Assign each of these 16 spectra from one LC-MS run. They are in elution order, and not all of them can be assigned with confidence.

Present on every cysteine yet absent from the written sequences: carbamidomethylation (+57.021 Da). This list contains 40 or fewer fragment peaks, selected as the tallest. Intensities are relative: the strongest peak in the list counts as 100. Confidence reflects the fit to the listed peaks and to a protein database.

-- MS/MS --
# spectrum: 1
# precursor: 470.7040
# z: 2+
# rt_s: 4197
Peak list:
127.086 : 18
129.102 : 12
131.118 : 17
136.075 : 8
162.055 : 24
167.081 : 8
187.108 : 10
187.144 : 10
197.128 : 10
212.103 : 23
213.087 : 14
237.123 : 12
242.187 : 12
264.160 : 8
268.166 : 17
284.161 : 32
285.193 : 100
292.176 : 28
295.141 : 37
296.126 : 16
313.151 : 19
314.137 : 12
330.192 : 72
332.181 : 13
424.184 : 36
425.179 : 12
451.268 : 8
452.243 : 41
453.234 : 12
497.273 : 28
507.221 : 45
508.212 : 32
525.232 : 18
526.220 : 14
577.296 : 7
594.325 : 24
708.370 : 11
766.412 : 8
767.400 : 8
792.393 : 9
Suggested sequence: TYEDQER
Match confidence: 60%
Matched peaks:
136.08	Imm-Y
237.12	a(2)+

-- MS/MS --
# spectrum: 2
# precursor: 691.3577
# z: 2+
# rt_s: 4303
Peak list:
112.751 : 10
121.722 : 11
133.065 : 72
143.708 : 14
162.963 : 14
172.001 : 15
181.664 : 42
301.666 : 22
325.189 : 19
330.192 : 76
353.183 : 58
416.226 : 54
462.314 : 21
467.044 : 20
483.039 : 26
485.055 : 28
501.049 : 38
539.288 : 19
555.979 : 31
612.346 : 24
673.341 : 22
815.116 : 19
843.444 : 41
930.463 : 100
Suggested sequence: [-17.0265]-QQLVSSSGPVPSGR
Match confidence: 90%
Bond coverage: 5 of 13
Matched peaks:
325.19	a(3)+
353.18	b(3)+
416.23	y(4)+
539.29	b(5)+
612.35	y(6)+
843.44	y(9)+
930.46	y(10)+

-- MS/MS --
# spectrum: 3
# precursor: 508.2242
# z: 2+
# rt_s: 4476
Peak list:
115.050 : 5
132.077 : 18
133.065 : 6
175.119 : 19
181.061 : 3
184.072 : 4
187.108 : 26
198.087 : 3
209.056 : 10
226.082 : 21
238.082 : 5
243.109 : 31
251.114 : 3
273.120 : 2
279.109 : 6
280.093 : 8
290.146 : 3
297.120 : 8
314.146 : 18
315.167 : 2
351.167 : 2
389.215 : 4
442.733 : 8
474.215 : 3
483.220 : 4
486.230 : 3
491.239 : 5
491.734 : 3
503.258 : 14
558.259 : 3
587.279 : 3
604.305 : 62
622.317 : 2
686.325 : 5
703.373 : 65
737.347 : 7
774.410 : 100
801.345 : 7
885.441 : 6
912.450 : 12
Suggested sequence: DVDGAYM[+15.9949]TK
Match confidence: 90%
Bond coverage: 3 of 8
Matched peaks:
187.11	a(2)+
558.26	y(4)+
622.32	y(6)-CH4SO+
686.33	y(6)+
737.35	y(7)-CH4SO+
801.35	y(7)+
Further peaks fit a co-eluting peptide: NQAVTNVDR, 2+, precursor 508.76. Ions: y(1)+ 175.12, b(2)+ 243.11, y(2)+ 290.15, b(3)+ 314.15, y(3)+ 389.22, y(4)+ 503.26, y(5)+ 604.31, y(6)+ 703.37, y(7)+ 774.41

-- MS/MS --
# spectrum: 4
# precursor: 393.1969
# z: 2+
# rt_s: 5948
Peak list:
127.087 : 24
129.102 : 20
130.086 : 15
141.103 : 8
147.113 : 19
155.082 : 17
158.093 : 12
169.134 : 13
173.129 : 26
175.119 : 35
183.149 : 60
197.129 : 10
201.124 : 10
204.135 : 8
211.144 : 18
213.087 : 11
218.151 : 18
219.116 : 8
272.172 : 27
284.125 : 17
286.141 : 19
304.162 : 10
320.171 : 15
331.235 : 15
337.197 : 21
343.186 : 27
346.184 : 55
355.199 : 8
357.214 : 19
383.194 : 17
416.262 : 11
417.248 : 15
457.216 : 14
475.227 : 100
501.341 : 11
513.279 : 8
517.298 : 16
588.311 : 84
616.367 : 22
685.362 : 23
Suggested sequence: M[+15.9949]VSTFGK
Match confidence: 90%
Bond coverage: 2 of 6
Matched peaks:
129.10	y(1)-H2O+
130.09	y(1)-NH3+
147.11	y(1)+
204.14	y(2)+
219.12	a(2)+
Further peaks fit a co-eluting peptide: VPLEGGGR, 2+, precursor 392.72. Ions: y(1)+ 175.12, b(2)+ 197.13, y(4)+ 346.18, y(5)+ 475.23, y(6)+ 588.31, y(7)+ 685.36

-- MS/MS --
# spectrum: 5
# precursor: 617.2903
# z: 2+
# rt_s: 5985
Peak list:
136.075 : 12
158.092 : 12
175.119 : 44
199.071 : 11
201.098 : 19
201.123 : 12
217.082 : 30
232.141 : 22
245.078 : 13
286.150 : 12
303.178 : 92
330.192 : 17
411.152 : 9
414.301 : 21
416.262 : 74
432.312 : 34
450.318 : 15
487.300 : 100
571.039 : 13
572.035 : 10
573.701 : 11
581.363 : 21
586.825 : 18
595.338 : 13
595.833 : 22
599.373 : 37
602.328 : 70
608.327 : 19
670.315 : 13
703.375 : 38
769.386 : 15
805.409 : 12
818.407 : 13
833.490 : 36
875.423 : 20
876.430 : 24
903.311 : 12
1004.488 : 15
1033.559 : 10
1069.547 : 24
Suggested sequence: YSDVVTSSYGR
Match confidence: 90%
Bond coverage: 4 of 10
Matched peaks:
136.08	Imm-Y
158.09	y(1)-NH3+
175.12	y(1)+
232.14	y(2)+
670.32	y(6)+
769.39	y(7)+

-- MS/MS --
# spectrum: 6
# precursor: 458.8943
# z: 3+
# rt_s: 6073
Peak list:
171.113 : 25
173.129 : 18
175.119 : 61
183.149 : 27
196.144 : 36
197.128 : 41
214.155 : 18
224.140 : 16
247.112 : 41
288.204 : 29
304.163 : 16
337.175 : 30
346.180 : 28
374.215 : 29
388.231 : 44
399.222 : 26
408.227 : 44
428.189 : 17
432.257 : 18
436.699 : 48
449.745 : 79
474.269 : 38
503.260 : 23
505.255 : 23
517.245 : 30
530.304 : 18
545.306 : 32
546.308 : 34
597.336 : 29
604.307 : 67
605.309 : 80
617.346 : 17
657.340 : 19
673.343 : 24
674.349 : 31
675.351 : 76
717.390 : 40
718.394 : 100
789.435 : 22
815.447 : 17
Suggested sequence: VMVEAADEGVAQR
Match confidence: 90%
Bond coverage: 3 of 12
Matched peaks:
175.12	y(1)+
374.22	y(3)+
530.30	y(5)+

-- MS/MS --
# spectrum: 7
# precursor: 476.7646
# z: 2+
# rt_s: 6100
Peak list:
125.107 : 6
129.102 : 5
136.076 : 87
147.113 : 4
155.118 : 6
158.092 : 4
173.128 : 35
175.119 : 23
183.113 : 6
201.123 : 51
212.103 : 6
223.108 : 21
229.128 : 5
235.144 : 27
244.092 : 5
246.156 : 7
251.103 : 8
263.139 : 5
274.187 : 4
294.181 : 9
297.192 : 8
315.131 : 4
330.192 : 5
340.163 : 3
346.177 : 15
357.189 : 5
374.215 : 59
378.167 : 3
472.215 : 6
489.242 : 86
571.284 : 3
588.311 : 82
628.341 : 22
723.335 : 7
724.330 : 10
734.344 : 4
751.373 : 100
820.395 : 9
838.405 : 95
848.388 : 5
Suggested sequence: GPGIPVQER
Match confidence: 90%
Bond coverage: 3 of 8
Matched peaks:
158.09	y(1)-NH3+
175.12	y(1)+
212.10	b(3)+
628.34	y(5)+
Further peaks fit a co-eluting peptide: LSYVDQAR, 2+, precursor 476.25. Ions: b(2)+ 201.12, y(2)+ 246.16, y(3)+ 374.22, y(4)+ 489.24, y(5)+ 588.31, y(6)+ 751.37, y(7)+ 838.41

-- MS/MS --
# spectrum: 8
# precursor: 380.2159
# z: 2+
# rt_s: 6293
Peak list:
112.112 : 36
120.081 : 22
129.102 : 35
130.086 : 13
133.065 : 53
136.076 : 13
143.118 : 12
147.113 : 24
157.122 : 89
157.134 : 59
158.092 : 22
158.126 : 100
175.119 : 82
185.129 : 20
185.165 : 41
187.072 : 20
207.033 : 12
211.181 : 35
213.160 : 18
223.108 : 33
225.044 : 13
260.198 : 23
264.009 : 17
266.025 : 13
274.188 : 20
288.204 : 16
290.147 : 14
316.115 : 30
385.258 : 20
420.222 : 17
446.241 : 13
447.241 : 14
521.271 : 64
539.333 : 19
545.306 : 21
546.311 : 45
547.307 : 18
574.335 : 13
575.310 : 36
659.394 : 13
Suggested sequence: AIADEIK
Match confidence: 90%
Bond coverage: 3 of 6
Matched peaks:
129.10	y(1)-H2O+
130.09	y(1)-NH3+
147.11	y(1)+
157.13	a(2)+
185.13	b(2)+
260.20	y(2)+
575.31	y(5)+

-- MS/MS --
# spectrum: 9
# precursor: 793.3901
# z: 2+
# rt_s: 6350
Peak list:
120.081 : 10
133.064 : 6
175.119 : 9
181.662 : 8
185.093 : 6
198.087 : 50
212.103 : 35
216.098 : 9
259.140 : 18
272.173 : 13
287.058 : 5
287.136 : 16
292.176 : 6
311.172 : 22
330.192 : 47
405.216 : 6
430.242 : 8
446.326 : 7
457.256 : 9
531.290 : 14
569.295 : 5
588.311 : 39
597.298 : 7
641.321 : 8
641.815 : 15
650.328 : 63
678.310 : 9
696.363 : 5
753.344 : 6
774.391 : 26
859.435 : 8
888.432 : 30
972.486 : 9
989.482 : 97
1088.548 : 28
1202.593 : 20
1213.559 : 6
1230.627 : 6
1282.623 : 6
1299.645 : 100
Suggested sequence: ASGAPNVTNWGTGTPR
Match confidence: 99%
Bond coverage: 13 of 15
Matched peaks:
175.12	y(1)+
198.09	b(3)-H2O+
212.10	int PN
216.10	b(3)+
259.14	a(4)+
272.17	y(2)+
287.14	b(4)+
311.17	int PNV
430.24	y(4)+
531.29	y(5)+
588.31	y(6)+
597.30	b(7)+
641.32	y(12)-H2O++
641.82	y(12)-NH3++
650.33	y(12)++
774.39	y(7)+
888.43	y(8)+
989.48	y(9)+
1088.55	y(10)+
1202.59	y(11)+
1213.56	b(13)+
1282.62	y(12)-NH3+
1299.65	y(12)+

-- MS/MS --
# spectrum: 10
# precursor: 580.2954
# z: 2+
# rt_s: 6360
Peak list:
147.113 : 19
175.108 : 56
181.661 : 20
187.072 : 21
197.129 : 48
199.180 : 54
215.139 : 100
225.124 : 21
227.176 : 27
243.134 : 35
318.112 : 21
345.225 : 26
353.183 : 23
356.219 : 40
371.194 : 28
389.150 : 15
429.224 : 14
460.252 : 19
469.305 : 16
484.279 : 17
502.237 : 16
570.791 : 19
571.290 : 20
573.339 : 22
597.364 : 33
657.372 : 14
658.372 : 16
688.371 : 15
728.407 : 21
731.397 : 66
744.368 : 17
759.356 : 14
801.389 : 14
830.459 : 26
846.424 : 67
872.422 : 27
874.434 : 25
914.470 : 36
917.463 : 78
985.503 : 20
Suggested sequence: ELADGGEELVK
Match confidence: 90%
Bond coverage: 4 of 10
Matched peaks:
147.11	y(1)+
215.14	a(2)+
225.12	b(2)-H2O+
243.13	b(2)+
571.29	p-H2O++
731.40	y(7)+
846.42	y(8)+
917.46	y(9)+

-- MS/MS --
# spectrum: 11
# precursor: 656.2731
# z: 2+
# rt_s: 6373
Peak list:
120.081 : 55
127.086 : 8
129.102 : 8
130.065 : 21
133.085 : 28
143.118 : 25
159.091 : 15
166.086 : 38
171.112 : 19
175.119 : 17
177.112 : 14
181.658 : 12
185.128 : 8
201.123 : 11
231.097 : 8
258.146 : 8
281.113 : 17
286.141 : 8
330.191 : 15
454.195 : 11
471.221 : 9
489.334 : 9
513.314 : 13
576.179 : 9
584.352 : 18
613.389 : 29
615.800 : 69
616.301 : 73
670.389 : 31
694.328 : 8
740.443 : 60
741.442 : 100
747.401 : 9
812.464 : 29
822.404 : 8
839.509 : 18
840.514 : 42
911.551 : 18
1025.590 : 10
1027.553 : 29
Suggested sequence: AVVTEDDDWDF
Match confidence: 90%
Bond coverage: 3 of 10
Matched peaks:
120.08	Imm-F
143.12	a(2)+
159.09	Imm-W
166.09	y(1)+
171.11	b(2)+
281.11	y(2)+

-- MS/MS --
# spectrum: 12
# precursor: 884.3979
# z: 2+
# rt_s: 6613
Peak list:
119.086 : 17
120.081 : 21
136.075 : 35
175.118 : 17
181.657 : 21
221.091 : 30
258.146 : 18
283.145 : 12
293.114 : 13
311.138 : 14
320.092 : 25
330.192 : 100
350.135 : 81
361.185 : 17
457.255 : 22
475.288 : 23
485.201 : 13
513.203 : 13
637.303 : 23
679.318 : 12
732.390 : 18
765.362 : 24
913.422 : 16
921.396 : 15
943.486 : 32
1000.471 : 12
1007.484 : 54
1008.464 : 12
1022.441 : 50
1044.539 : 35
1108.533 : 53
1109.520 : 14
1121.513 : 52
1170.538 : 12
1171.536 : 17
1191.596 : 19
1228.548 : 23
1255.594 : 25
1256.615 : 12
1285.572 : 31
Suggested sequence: YGEYFTGAM[+15.9949]GAESIQK
Match confidence: 90%
Bond coverage: 7 of 15
Matched peaks:
120.08	Imm-F
136.08	Imm-Y
221.09	b(2)+
258.15	y(2)-NH3+
350.14	b(3)+
475.29	y(4)+
485.20	a(4)+
513.20	b(4)+
732.39	y(7)+
943.49	y(10)-CH4SO+
1007.48	y(10)+
1044.54	y(11)-CH4SO+
1108.53	y(11)+
1191.60	y(12)-CH4SO+
1255.59	y(12)+

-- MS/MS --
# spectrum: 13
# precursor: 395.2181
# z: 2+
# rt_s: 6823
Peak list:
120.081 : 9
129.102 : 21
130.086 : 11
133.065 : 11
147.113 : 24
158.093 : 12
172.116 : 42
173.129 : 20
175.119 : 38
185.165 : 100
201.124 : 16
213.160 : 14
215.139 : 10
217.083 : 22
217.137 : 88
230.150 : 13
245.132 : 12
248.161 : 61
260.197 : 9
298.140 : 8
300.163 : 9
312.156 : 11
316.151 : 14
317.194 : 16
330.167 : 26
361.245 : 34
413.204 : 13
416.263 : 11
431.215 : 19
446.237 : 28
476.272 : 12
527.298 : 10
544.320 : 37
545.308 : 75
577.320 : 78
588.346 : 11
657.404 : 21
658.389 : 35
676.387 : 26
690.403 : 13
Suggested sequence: MLVEAAR
Match confidence: 99%
Bond coverage: 5 of 6
Matched peaks:
158.09	y(1)-NH3+
175.12	y(1)+
217.14	a(2)+
245.13	b(2)+
317.19	y(3)+
446.24	y(4)+
527.30	y(5)-H2O+
545.31	y(5)+
658.39	y(6)+
Further peaks fit a co-eluting peptide: LVTDLTK, 2+, precursor 395.24. Ions: y(1)+ 147.11, b(2)+ 213.16, y(2)+ 248.16, y(3)+ 361.25, y(4)+ 476.27, y(5)+ 577.32, y(6)+ 676.39

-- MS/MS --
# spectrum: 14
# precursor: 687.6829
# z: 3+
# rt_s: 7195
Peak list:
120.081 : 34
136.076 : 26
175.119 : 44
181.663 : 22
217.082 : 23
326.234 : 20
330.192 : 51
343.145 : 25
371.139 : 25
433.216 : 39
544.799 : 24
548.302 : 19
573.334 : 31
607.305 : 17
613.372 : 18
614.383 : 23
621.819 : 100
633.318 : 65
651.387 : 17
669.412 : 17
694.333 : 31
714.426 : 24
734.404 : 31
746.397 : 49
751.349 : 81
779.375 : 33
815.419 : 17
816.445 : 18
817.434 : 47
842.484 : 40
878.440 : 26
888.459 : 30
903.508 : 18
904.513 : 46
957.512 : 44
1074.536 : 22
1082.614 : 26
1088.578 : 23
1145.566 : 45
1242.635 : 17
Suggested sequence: VATIDTSEAVDAAALCQAVR
Match confidence: 90%
Bond coverage: 5 of 19
Matched peaks:
175.12	y(1)+
633.32	y(5)+
746.40	y(6)+
817.43	y(7)+
1074.54	y(10)+

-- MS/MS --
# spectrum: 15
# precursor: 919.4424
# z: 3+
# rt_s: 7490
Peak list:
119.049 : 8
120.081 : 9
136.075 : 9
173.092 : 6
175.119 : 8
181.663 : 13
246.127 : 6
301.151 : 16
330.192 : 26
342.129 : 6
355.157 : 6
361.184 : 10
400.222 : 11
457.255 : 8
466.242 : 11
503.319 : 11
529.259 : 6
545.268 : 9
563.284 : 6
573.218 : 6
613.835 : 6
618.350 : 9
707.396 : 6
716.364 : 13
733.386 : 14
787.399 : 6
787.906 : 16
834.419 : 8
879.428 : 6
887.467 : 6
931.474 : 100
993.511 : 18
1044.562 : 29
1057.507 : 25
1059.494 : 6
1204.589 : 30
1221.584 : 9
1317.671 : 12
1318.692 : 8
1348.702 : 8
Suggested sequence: TAQVYGLSETGCTALCLPTDDGSIVK
Match confidence: 90%
Bond coverage: 12 of 25
Matched peaks:
136.08	Imm-Y
173.09	b(2)+
301.15	b(3)+
400.22	b(4)+
466.24	y(9)++
503.32	y(5)+
545.27	b(5)-H2O+
563.28	b(5)+
573.22	int PTDDGS
618.35	y(6)+
716.36	b(7)-NH3+
733.39	b(7)+
834.42	y(8)+
931.47	y(9)+
1044.56	y(10)+
1204.59	y(11)+
1317.67	y(12)+

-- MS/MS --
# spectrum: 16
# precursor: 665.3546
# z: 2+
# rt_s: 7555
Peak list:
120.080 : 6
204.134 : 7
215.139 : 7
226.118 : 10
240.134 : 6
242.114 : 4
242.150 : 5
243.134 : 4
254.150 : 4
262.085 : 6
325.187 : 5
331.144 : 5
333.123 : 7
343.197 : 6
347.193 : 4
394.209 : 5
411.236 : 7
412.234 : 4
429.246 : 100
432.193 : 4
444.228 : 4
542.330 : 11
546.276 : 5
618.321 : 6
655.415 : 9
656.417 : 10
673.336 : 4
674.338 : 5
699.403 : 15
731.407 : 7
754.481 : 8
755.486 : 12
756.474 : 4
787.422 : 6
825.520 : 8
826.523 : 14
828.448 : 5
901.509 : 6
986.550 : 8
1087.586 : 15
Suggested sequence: LEADGLLVSEQR
Match confidence: 90%
Bond coverage: 4 of 11
Matched peaks:
215.14	a(2)+
243.13	b(2)+
618.32	y(5)+
731.41	y(6)+
901.51	y(8)+
1087.59	y(10)+
Further peaks fit a co-eluting peptide: AGITCAVLIPQGK, 2+, precursor 664.37. Ions: y(2)+ 204.13, b(3)+ 242.15, b(4)+ 343.20, y(4)+ 429.25, y(5)+ 542.33, y(6)+ 655.42, b(7)+ 673.34, y(7)+ 754.48, y(8)+ 825.52

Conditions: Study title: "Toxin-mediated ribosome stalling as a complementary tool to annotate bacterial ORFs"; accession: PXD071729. The biological source of the sample is Mycobacterium tuberculosis H37Rv. Cleavage enzyme: trypsin. The mass spectrometer was Orbitrap Eclipse.